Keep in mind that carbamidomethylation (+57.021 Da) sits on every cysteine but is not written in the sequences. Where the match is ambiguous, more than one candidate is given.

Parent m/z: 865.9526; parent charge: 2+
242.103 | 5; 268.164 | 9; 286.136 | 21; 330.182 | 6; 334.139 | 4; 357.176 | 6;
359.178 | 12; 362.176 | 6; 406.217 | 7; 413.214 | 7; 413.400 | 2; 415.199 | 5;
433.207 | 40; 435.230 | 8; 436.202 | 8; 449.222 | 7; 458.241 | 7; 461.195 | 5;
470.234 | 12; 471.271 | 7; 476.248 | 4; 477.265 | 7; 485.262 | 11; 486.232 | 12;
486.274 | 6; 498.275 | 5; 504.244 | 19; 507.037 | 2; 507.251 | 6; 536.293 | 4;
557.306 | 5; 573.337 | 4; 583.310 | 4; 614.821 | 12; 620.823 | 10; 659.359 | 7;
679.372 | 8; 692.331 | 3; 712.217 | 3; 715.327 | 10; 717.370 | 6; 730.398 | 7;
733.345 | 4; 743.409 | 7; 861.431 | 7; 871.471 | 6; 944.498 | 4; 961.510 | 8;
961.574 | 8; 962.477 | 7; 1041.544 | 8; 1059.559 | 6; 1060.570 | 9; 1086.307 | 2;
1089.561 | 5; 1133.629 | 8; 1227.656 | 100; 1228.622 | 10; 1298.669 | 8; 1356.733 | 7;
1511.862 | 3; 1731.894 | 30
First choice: AFDVAPAVVMFLGEHK [99%]
Modified residues: none
Monoisotopic mass: 1729.8862 Da
Explained intensity: 46%
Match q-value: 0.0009
Protein match: Outer membrane protein beta-barrel domain-containing protein (Fjoh_1311, A5FKD0)
Position in protein: 134-149
Organism: Flavobacterium johnsoniae
Observed mass: 1729.891 Da
Ion assignments: [(413.214, "y3"), (470.234, "y4"), (583.310, "y5"), (730.398, "y6"), (861.431, "y7"), (1059.559, "y9"), (1227.656, "y11"), (1298.669, "y12"), (334.139, "b3"), (433.207, "b4"), (504.244, "b5"), (1041.544, "y9-H2O"), (415.199, "b4-H2O"), (486.232, "b5-H2O"), (476.248, "a5"), (268.164, "internal-VAP"), (330.182, "internal-VVM"), (449.222, "internal-MFLG"), (498.275, "internal-PAVVM")]

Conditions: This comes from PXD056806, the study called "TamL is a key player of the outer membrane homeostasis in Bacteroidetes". Sample species: Flavobacterium johnsoniae. Sample conditions: medium: CYE medium. Protein cleavage by trypsin. Instrument: timsTOF Pro.